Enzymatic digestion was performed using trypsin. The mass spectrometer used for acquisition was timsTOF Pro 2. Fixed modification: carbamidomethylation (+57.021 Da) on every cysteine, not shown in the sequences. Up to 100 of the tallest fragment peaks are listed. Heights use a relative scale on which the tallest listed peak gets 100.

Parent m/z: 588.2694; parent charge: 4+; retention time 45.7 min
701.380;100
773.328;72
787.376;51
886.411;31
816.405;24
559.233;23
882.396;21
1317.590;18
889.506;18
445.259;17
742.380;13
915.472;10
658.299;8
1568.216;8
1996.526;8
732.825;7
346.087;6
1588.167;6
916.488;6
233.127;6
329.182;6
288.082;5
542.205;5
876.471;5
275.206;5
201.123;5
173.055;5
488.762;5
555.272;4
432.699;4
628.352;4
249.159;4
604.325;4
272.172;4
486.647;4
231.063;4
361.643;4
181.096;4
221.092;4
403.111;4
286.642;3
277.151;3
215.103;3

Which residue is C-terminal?
Lysine, K.

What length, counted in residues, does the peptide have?
21 residues in total.

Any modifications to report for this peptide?
None to report.

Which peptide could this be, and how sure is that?
KAEDDVDLFGDDDVDPEAEKK
ID confidence: 0.99
Other contenders: none close

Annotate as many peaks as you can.
173.055: int(GD) | 215.103: int(DV) | 275.206: y2 | 288.082: int(GDD) | 329.182: b3 | 346.087: int(DDD) | 403.111: int(GDDD) | 542.205: b5-NH3 | 555.272: int(PEAEK) | 559.233: b5 | 604.325: y5 | 658.299: b6 | 701.380: y6 | 732.825: y13^2 | 773.328: b7 | 816.405: y7 | 886.411: b8 | 915.472: y8

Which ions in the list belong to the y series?
y2, y5, y6, y7, y8 and y13.

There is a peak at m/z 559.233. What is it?
m/z 559.233 is b5: the first 5 residues (KAEDD), charge 1+.